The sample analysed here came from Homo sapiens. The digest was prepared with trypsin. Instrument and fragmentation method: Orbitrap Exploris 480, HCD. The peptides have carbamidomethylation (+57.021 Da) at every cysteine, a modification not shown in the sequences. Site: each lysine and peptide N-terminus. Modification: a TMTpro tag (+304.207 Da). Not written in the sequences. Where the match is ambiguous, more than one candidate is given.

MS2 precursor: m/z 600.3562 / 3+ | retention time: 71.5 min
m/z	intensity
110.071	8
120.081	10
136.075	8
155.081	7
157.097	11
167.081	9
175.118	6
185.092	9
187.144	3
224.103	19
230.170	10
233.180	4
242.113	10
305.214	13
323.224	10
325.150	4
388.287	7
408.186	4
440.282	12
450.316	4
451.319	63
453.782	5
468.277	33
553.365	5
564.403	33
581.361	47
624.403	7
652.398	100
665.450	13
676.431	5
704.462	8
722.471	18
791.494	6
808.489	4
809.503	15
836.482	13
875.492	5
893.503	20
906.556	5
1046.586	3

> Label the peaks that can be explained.
m/z 451.319: y1 +K
m/z 564.403: y2 +L
m/z 665.450: y3 +T
m/z 722.471: y4 +G
m/z 809.503: y5 +S
m/z 906.556: y6 +P
m/z 453.782: y6^2
m/z 468.277: b1 +Y
m/z 581.361: b2 +L
m/z 652.398: b3 +A
m/z 836.482: b5 +PS
m/z 893.503: b6 +G
m/z 704.462: y4-H2O
m/z 791.494: y5-H2O
m/z 875.492: b6-H2O
m/z 440.282: a1
m/z 553.365: a2
m/z 624.403: a3
m/z 808.489: a5
m/z 155.081: GP internal
m/z 157.097: PS-CO internal
m/z 167.081: PS-H2O internal
m/z 185.092: PS internal
m/z 224.103: PSG-H2O internal
m/z 242.113: PSG internal
m/z 136.075: imm Y
m/z 305.214: intact tag

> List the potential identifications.
YLAPSGPSGTLK 99%

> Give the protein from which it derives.
Fascin (FSCN1, Q16658), residues 230 to 241.

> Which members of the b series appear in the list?
b1, b2, b3, b5 and b6.

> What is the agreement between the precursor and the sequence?
The deviation from the calculated m/z of 600.3568 is -1.0 ppm.